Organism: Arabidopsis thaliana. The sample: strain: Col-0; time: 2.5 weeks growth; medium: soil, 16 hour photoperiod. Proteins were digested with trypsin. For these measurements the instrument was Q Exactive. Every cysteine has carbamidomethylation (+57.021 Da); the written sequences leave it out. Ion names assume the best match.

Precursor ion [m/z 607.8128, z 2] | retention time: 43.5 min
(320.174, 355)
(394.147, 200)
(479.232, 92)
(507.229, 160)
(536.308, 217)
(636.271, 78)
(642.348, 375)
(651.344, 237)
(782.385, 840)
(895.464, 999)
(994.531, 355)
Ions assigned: 895.464 (y7); 782.385 (y6); 994.531 (y8); 651.344 (y5); 536.308 (y4); 394.147 (internal MDF); 507.229 (internal IMDF)
Rank 1: GYVIMDFLEK - 99%
Formula: C57H87N11O16S; Error: +4.7 ppm; Intensity explained: 77%; Precursor neutral mass: 1213.611 Da; Residues whose order the peaks leave open: G1-Y2, F7-K10